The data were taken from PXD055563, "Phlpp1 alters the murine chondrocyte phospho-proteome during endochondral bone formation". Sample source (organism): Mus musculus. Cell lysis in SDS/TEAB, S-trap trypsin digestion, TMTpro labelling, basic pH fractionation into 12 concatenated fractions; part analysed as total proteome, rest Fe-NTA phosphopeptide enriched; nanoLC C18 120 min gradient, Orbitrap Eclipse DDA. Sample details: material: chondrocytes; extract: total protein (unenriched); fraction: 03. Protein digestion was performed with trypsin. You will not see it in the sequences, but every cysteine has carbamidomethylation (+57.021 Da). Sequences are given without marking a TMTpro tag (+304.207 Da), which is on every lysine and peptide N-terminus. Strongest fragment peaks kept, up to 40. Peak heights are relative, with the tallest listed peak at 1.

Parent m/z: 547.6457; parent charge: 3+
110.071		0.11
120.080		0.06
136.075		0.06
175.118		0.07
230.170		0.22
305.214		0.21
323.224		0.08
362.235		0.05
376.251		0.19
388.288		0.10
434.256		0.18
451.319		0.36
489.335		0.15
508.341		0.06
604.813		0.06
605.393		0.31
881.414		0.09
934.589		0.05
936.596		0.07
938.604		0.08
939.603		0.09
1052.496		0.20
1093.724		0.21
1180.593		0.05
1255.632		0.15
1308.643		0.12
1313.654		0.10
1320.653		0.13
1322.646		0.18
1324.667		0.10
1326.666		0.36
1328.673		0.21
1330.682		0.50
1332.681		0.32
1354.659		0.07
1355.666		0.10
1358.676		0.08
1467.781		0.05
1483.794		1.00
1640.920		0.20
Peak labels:
451.319,y1
605.393,y3
305.214,tag ion
1640.920,parent
508.341,y2
362.235,b1
Leading candidate: GPQGALGEPGK, carrying a sodium ion in place of a proton (+21.982 Da) at an undetermined site (40%); alternatively anything else (60%)
Measured neutral mass: 1639.915 Da